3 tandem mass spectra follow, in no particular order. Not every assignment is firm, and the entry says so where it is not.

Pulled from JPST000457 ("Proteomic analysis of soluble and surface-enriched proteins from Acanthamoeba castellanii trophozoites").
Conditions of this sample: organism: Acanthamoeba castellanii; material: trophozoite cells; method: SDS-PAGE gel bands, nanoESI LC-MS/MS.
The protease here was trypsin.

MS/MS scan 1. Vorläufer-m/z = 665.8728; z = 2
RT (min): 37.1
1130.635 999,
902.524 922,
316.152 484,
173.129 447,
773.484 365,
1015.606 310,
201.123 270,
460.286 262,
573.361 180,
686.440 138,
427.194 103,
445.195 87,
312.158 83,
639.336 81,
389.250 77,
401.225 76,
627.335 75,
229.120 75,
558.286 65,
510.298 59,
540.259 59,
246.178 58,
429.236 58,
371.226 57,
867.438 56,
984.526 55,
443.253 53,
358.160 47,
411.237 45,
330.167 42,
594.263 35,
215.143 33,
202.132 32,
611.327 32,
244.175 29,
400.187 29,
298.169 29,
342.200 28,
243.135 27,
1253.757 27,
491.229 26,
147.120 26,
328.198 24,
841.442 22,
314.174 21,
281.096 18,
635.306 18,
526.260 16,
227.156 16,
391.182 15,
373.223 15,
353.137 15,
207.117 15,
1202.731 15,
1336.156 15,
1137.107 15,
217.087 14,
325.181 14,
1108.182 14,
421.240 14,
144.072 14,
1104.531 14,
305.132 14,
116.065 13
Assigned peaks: nothing assigned
Peptide call: unknown

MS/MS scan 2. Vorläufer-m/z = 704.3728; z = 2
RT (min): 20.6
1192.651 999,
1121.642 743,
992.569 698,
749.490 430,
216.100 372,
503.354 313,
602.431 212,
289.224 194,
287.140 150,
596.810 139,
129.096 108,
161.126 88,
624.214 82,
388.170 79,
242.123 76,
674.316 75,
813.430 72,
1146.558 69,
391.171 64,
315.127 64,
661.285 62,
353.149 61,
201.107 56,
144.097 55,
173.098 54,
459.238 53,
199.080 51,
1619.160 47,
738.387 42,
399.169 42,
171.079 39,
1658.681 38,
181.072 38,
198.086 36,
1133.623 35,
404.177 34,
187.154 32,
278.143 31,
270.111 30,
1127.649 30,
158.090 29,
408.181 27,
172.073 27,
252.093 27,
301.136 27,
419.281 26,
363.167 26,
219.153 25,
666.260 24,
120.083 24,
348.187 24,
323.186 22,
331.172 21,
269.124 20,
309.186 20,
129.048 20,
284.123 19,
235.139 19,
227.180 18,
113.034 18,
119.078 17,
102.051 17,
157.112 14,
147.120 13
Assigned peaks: {"Imm-F": 120.083, "y1": 161.126, "b2-H2O": 198.086, "b2": 216.100, "b3-H2O": 269.124, "b3-NH3": 270.111, "b3": 287.140, "y2": 289.224, "y4": 503.354, "y5": 602.431, "y6": 749.490, "y8": 992.569, "y9": 1121.642, "y10": 1192.651}
Peptide call: TNAENEFVTIKK[Methyl]
Assignment confidence: 0.55
Runners-up: TNAENEFVTIK[Methyl]K (0.35)
The doubt is over which residue is modified.

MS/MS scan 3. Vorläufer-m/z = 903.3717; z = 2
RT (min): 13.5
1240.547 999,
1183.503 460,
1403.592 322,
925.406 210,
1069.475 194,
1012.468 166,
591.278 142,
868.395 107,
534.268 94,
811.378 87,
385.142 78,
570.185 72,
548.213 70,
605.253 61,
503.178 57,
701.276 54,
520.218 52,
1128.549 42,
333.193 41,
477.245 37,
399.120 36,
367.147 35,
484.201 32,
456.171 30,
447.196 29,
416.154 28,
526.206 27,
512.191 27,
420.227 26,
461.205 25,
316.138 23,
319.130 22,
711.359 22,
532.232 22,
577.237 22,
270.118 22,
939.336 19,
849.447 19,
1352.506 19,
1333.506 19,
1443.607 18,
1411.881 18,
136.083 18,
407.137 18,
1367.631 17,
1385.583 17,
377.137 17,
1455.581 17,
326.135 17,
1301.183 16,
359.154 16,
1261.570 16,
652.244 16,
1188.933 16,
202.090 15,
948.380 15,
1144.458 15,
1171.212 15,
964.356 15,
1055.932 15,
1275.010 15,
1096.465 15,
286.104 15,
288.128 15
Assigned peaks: {"y3": 333.193, "b6-H2O": 385.142, "y4": 420.227, "y5": 477.245, "y6": 534.268, "b7-H2O": 548.213, "y7": 591.278, "y9": 811.378, "y10": 868.395, "y11": 925.406, "y12": 1012.468, "y13": 1069.475, "y15": 1183.503, "y16": 1240.547, "y17-H2O": 1385.583, "y17": 1403.592, "b20-H2O": 1455.581}
Peptide call: GGSGGSYGGGGSGGGYGGGSGSR[Methyl]
Assignment confidence: 0.85
Runners-up: n/a
Formula: C70H104N26O31
Calculated monoisotopic mass: 1804.7361 Da